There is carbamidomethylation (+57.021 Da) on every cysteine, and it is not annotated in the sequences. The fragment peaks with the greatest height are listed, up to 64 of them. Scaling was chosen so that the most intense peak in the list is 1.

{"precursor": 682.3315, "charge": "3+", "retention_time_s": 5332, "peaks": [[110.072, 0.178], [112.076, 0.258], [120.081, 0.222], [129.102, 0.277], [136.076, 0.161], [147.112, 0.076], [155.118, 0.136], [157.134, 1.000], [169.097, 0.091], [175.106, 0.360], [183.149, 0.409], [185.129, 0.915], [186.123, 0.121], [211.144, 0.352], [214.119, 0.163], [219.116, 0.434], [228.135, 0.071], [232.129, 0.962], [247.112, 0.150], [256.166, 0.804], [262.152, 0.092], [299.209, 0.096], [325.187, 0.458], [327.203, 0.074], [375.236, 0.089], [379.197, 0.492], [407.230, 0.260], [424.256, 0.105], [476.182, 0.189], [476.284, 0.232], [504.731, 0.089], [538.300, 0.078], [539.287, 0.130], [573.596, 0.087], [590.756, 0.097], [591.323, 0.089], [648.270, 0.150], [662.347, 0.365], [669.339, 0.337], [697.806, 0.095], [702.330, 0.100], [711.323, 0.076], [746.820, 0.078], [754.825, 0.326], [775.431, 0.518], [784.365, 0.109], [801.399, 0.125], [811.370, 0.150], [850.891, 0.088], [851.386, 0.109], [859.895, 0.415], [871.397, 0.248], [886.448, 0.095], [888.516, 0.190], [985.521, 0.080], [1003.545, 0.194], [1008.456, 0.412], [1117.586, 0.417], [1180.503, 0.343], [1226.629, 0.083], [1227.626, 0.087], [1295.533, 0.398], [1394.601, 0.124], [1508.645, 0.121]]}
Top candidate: ALAAPLNVN[+0.9840]GDHSDMYLSR
Confidence in the match: 0.99
Mods: deamidation on N9
Chemical formula: C87H137N25O30S
Mass error: +2.1 ppm
Backbone bonds with an ion: 15 of 18
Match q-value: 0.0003
From protein: Pyruvate flavodoxin oxidoreductase subunit alpha (porA, A0AAI8MHN1)
Species: Helicobacter cinaedi
Peak annotations: 110.07 is imm(H); 136.08 is imm(Y); 157.13 is a2; 169.10 is int AP; 183.15 is int PL-CO; 185.13 is b2; 186.12 is int NV-CO; 211.14 is int PL; 214.12 is int NV; 228.14 is int LN; 256.17 is b3; 262.15 is y2; 299.21 is a4; 325.19 is int PLN; 327.20 is b4; 375.24 is y3; 424.26 is b5; 504.73 is y8++; 538.30 is y4; 590.76 is y10++; 648.27 is y11++; 669.34 is y5; 697.81 is y12++; 754.83 is y13++; 784.37 is y6; 811.37 is y14++; 850.89 is y15-H2O++; 851.39 is y15-NH3++; 859.90 is y15++; 871.40 is y7; 1008.46 is y8; 1180.50 is y10; 1295.53 is y11; 1394.60 is y12; 1508.65 is y13

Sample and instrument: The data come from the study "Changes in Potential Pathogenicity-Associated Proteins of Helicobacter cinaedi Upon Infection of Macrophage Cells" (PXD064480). The biological source of the sample is Helicobacter cinaedi CCUG 18818 = ATCC BAA-847. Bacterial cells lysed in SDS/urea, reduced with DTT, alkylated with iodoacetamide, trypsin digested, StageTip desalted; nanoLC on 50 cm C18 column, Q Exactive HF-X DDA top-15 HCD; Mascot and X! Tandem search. Experimental condition: strain: ATCC BAA-847. The enzyme used for digestion was trypsin.